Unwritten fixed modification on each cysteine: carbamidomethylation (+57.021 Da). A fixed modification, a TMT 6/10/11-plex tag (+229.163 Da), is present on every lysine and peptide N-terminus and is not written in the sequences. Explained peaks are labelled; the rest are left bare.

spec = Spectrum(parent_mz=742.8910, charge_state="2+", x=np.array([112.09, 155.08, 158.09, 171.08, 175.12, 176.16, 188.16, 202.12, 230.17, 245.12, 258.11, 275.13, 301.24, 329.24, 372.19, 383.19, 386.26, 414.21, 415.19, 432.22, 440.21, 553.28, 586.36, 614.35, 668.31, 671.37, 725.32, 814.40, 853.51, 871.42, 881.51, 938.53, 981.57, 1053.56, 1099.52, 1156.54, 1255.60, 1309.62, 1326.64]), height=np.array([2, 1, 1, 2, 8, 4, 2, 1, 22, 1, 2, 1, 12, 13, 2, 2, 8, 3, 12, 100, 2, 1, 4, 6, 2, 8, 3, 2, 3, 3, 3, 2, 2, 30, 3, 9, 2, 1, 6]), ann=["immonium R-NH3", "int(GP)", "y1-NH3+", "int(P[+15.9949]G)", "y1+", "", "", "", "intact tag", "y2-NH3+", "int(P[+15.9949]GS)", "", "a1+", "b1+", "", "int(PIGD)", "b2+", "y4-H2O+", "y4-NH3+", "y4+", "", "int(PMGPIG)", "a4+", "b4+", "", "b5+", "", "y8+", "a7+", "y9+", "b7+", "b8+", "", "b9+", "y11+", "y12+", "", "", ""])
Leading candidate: VGPMGPIGDP[+15.9949]GSR
Confidence in the match: 0.75
Alternatives: none
Measured neutral mass: 1483.767 Da

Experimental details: Species sampled: Nematostella vectensis. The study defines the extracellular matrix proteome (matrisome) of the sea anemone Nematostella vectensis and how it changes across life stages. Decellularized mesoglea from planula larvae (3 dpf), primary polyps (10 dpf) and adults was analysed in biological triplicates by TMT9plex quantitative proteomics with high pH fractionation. The protein sample was treated with trypsin for digestion. Analysis was carried out on Q Exactive.